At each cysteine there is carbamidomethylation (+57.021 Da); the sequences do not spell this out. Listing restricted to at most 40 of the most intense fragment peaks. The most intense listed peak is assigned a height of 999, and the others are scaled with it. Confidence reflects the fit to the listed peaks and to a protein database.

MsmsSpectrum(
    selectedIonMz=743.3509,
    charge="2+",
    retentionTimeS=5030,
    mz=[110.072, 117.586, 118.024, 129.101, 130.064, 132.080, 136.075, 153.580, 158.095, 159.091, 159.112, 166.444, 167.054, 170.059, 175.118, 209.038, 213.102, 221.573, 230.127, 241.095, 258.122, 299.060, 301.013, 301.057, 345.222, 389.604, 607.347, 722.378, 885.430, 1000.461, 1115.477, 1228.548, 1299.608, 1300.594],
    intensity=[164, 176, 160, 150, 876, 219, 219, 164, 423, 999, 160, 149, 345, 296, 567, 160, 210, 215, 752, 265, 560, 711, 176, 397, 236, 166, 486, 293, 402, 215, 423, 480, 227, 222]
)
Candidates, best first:
- WALDDYDVYAVR (0.99)
Molecular formula: C69H96N16O21
Calculated mass: 1484.6936 Da
Precursor mass error: -4.3 ppm
Cleavages seen: 9 of 11
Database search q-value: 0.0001
Neutral mass: 1484.687 Da
Stretches of unproven order: V8-Y9, A10-V11
Marked peaks:
Imm-Y	136.075
y1-17	158.095
Imm-W	159.091
y1	175.118
a2	230.127
b2	258.122
y3	345.222
y5	607.347
y6	722.378
y7	885.430
y8	1000.461
y9	1115.477
y11	1299.608

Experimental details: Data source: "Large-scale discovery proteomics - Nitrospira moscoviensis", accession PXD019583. Sample: Nitrospira moscoviensis. Sample conditions: run type: fraction series; strain: M-1; genome: NZ_CP011801.1; material: cells; medium: NOB mineral salts medium with nitrite; setting: membrane bioreactor, steady state; extract: soluble protein fraction, high pH reversed-phase fractionated; fraction: high pH fraction 4. The peptides come from proteins digested with trypsin. MS used: Q Exactive.